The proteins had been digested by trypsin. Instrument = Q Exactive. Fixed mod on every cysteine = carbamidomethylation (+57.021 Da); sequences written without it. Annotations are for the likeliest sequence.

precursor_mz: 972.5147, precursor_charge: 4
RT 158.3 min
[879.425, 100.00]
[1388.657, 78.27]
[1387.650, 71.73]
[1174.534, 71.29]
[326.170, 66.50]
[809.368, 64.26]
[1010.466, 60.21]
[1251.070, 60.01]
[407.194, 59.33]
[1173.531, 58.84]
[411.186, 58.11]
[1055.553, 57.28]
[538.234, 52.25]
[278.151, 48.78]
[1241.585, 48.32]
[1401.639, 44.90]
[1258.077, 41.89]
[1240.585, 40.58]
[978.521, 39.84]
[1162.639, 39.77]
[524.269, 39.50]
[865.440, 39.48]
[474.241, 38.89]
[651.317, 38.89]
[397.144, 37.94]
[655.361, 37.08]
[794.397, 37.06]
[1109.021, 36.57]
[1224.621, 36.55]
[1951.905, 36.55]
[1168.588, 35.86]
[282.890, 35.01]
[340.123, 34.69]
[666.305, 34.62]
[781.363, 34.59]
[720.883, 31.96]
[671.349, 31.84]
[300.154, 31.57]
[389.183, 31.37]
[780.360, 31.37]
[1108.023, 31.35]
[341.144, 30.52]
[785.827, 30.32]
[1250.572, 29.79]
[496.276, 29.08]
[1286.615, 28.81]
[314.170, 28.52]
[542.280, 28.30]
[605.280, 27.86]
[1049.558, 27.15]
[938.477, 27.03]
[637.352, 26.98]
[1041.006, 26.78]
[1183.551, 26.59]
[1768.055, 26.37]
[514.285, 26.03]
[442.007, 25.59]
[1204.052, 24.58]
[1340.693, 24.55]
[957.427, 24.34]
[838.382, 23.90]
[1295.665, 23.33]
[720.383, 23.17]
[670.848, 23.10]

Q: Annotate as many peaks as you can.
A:
278.151 y2
407.194 y3
538.234 y4
651.317 y5
780.360 y6
879.425 y7
1010.466 y8
1173.531 y9
1286.615 y10
1401.639 y11
1951.905 y16
1224.621 y21^2+
314.170 b3
542.280 b5
655.361 b6
1055.553 b10
1340.693 b13
389.183 y3-18
411.186 b4-18
524.269 b5-18
637.352 b6-18
938.477 b9-18
514.285 a5
300.154 LAD internal
326.170 PID internal
341.144 PNE internal
666.305 PNEPID internal
1174.534 y9 iso1

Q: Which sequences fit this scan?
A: ELADLLTEAVVDAVLAIAKPNEPIDLYMVEIMEMK 90%
Probable second peptide in the scan: EGGGGGPGMDDIFSHIFGGGLFGFMGGQGR/3 at m/z 972.11, with y5 474.241, y6 605.280, y8 809.368, y13 1240.585, y14 1387.650